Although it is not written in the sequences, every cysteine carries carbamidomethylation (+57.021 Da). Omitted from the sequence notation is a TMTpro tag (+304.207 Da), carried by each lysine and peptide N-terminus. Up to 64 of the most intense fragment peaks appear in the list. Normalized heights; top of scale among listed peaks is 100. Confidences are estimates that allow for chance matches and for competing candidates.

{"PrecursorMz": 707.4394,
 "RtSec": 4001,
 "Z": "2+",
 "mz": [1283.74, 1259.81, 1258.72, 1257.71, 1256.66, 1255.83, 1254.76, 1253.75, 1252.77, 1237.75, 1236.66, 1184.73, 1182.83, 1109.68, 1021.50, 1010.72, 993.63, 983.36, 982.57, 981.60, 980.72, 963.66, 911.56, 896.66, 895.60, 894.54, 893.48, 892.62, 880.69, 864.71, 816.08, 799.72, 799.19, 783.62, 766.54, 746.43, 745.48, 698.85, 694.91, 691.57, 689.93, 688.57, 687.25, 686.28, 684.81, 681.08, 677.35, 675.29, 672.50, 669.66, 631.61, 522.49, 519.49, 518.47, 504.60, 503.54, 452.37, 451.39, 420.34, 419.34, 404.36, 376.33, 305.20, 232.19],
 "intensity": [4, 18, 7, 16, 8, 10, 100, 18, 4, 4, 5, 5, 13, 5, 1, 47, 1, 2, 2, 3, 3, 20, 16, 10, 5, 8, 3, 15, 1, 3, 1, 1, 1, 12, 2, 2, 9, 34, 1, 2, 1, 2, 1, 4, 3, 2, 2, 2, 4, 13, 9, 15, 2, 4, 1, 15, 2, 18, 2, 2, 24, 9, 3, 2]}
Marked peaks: 376.33: a1, 404.36: b1, 451.39: y1, 452.37: y1 isotope, 503.54: b2, 504.60: b2 isotope, 522.49: y2, 631.61: b3, 669.66: y3, 698.85: prec-18^2, 745.48: b4, 746.43: b4 isotope, 783.62: y4, 864.71: a5, 892.62: b5, 893.48: b5 isotope, 894.54: y5-17, 895.60: y5-17 isotope, 911.56: y5, 963.66: b6, 1010.72: y6
Proposed sequence: VVQNFAK, 99%
Modified residues: only the fixed ones | Calculated monoisotopic mass: 1412.8637 Da | Source protein: Coactosin-like protein (Cotl1, Q9CQI6) | Protein positions: 104-110 | Measured neutral mass: 1412.864 Da

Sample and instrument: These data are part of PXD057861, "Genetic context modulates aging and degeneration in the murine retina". The sample analysed here came from Mus musculus. Sample details: material: retina; mixed conditions: nine mouse strains at 4, 12 and 18 months, both sexes, plus pooled carrier channel. Proteins were subjected to digestion with trypsin. Instrument and fragmentation method: Orbitrap Eclipse, CID. MS2 resolution: low (0.5 m/z tolerance).